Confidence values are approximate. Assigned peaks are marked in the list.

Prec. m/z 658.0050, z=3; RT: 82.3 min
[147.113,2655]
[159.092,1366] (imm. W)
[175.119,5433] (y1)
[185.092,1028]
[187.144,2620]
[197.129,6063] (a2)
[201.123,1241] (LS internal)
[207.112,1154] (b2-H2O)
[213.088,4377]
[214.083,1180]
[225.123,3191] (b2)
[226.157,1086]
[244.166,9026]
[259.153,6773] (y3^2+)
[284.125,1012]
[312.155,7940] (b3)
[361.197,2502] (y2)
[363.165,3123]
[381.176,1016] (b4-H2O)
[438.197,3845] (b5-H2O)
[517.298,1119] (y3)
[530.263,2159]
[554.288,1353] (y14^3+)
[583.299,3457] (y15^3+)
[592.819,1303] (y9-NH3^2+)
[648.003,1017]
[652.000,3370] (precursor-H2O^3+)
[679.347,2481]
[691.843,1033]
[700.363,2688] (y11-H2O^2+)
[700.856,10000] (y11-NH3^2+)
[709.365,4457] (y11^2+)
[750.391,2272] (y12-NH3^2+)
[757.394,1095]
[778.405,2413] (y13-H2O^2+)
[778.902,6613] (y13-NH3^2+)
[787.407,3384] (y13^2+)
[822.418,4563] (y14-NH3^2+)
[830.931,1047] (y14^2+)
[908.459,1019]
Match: [Gln->pyro-Glu]-QLSSGVSEIRQTADRWR
Probability: 90%
Mods: cyclisation to pyroglutamate on the N-terminus | Theoretical neutral mass: 1970.9922 Da | Precursor mass error: +0.5 ppm | Explained intensity: 72% | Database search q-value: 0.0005 | Protein match: Heat shock protein beta-1 (HSPB1, A0A3Q2GTN6) | Residues: 84-100

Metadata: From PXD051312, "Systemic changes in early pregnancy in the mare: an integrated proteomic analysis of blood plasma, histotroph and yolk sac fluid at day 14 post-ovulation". Organism(s): Equus caballus. Plasma lysed in Na2CO3 with inhibitors, sonicated, urea/thiourea denatured, reduced (DTT), alkylated (iodoacetamide), Lys-C/trypsin digested, lipids precipitated with formic acid, desalted; processed in batches of 12; LC-MS/MS on Orbitrap (Exactive Plus / Exploris 480). The protease used was trypsin. Precursor fragmentation: HCD.